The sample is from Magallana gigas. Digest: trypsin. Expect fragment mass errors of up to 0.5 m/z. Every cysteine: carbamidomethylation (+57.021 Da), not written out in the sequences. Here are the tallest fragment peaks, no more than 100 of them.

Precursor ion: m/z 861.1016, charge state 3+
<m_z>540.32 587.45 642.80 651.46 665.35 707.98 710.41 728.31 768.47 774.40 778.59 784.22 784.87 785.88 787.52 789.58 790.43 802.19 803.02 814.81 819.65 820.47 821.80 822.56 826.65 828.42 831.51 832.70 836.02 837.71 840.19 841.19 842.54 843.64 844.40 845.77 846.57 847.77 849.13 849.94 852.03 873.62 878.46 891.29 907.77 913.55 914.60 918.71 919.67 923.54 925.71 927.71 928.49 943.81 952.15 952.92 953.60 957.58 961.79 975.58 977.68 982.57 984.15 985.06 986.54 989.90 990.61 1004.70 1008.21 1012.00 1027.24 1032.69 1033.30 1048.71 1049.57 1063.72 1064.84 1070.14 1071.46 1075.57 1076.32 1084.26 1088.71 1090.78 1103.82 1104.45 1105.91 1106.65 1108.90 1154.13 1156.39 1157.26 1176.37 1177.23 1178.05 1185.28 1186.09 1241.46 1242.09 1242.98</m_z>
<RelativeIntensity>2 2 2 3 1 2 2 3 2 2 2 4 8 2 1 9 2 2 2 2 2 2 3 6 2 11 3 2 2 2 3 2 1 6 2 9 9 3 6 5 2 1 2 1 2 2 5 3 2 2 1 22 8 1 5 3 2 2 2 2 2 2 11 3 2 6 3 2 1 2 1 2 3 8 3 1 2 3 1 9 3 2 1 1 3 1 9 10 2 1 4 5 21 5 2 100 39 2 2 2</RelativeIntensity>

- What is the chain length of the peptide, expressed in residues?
  Residues: 21.

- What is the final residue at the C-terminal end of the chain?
  R (arginine).

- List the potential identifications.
  VLGTDELYLYIQNYQIDLDHR [99%]

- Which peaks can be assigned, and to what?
  651.46 → y10 2+
707.98 → y11 2+
710.41 → b7-H2O
728.31 → b7
768.47 → y6
789.58 → y12 2+
828.42 → y20 3+
845.77 → y13 2+
927.71 → y14 2+
984.15 → y15 2+
1048.71 → y16 2+
1105.91 → y17 2+
1176.37 → y19-H2O 2+ or y19-NH3 2+
1185.28 → y19 2+

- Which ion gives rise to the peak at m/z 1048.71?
  m/z: 1048.71 | Ion: y16 2+ | Description: the last 16 residues (ELYLYIQNYQIDLDHR), charge 2+